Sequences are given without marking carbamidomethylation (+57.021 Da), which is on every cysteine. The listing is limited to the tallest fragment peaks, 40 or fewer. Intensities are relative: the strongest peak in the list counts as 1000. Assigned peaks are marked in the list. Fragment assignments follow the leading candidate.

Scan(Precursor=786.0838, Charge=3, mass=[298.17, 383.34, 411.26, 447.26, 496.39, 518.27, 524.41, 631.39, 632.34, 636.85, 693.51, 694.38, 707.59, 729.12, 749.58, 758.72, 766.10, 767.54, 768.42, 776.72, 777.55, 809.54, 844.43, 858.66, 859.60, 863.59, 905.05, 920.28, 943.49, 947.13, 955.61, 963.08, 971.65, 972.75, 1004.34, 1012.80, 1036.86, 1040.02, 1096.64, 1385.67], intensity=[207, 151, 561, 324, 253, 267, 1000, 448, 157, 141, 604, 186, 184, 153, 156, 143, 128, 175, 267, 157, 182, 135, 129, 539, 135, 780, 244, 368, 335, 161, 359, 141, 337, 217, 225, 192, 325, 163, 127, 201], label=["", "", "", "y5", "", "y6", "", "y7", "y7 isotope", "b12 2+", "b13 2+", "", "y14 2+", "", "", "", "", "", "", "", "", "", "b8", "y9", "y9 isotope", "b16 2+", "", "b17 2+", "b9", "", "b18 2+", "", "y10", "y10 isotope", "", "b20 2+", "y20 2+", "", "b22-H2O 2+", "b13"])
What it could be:
1) NAVDEVTDVSQNLINIIAGGSVK (0.90)
Mods: none
Elemental formula: C100H170N28O37
Calculated monoisotopic mass: 2355.2282 Da
Mass error: +0.6 ppm
Matched intensity: 56%
Backbone bonds with an ion: 10 of 22
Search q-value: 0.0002
Protein match: Histidine decarboxylase (KP509_17G003300, A0A8T2SSD4)
Measured neutral mass: 2355.230 Da

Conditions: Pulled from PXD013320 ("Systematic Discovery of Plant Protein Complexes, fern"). The sample material stems from Ceratopteris richardii. Experimental condition: run type: fraction series; material: frond extract; extract: native extract, size exclusion chromatography. Enzyme used for proteolysis: trypsin. Tandem mass spectra were obtained on Orbitrap Fusion. The fragment scans are low resolution (about ±0.5 m/z).